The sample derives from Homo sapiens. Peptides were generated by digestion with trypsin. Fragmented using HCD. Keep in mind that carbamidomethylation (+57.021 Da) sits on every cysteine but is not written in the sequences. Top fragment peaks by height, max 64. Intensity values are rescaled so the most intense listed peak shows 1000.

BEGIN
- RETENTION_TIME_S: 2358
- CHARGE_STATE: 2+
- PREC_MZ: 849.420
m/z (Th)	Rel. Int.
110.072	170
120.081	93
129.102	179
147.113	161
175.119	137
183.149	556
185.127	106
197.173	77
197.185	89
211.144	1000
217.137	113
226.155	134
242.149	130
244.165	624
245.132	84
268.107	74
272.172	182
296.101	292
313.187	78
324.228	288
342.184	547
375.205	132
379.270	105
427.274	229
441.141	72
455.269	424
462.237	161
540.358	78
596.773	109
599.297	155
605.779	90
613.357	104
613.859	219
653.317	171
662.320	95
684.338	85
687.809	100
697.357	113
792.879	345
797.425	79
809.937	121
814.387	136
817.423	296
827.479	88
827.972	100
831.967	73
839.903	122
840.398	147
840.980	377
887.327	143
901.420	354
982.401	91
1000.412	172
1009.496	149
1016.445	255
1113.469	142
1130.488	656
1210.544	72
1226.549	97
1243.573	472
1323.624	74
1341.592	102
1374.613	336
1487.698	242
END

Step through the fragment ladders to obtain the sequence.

Precursor neutral mass is 1696.825 Da (m/z 849.420, charge state 2+).

y ladder (C-terminus first), start = water + proton (19.018):
y1 147.113: +128.095 = K
y2 244.165: +97.052 = P
y3 375.205: +131.040 = M
y4 462.237: +87.032 = S
y5 599.297: +137.060 = H
y? 814.387: +215.090 = a gap that could be N + T, or Q + S
y? 901.420: +87.033 = S
y? 1016.445: +115.025 = D
y? 1130.488: +114.043 = N
y? 1243.573: +113.085 = L/I
y? 1374.613: +131.040 = M
y? 1487.698: +113.085 = L/I
From the final y ion to the whole peptide (MH+): 210.13 = a gap that could be L/I + P

b series, read from the N-terminus, starting from a proton (1.007):
b2 211.144: +210.137 = a gap that could be L/I + P
b3 324.228: +113.084 = L/I
b4 455.269: +131.041 = M
b? 797.425: +342.156 = an unresolved gap
b? 1323.624: +526.199 = an unresolved gap
Taking water and the last b ion from MH+ leaves 356.20 = an unresolved gap

What the steps support is <210.137>LMLNDS<215.090>HSMPK; they leave the rest open. L = Leu or Ile.

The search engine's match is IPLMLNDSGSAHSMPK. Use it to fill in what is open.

- IP: calculated 210.137, observed 210.137
- GSA: calculated 215.091, observed 215.090
Peptide mass: 1696.828 Da (calculated).

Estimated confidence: 99%
Peak assignments:
mz,ion
147.11,y1
244.17,y2
375.21,y3
462.24,y4
599.30,y5
814.39,y8
901.42,y9
1016.45,y10
1130.49,y11
1243.57,y12
1374.61,y13
687.81,y13(2+)
1487.70,y14
792.88,y15(2+)
211.14,b2
324.23,b3
455.27,b4
797.43,b7
1323.62,b13
662.32,b13(2+)
129.10,y1-18
226.16,y2-18
1113.47,y11-17
1226.55,y12-17
183.15,a2
427.27,a4
217.14,int. LM-28
245.13,int. LM
342.18,int. PLM
684.34,int. PLMLND
110.07,immonium H